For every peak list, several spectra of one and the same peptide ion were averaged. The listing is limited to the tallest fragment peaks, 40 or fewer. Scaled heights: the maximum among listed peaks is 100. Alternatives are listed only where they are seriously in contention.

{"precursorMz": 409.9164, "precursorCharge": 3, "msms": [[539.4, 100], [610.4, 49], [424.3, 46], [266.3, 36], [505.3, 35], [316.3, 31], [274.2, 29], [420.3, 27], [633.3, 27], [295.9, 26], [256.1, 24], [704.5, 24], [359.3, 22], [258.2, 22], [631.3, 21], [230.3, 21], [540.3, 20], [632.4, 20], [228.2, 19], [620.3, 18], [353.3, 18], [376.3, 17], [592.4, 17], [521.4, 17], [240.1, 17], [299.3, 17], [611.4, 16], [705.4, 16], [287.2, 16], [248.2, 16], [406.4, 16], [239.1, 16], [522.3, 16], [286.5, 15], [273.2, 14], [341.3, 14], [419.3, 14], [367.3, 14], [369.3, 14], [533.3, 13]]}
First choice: L[+6.0201]KQELAN[+0.9840]GTL[+6.0201]K
Posterior probability: 99%
Mods: a heavy SILAC label on L1, deamidation on N7 and a heavy SILAC label on L10 | Molecular formula: C41[13C]12H94N14O18 | Theoretical neutral mass: 1226.7273 Da | Intensity explained: 42% | Cleavages seen: 8 of 10 | Species: Escherichia coli | Order taken from the database: L1-K2, L10-K11
Fragment matches: b2 = 248.2 | y2 = 266.3 | b3-NH3 = 359.3 | y3 = 367.3 | b3 = 376.3 | y4-H2O = 406.4 | y4 = 424.3 | b4 = 505.3 | y5 = 539.4 | y5+i = 540.3 | y6 = 610.4 | y6+i = 611.4

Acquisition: organism=Escherichia coli. Fragmentation: HCD. Fragment tolerance: 0.5 m/z.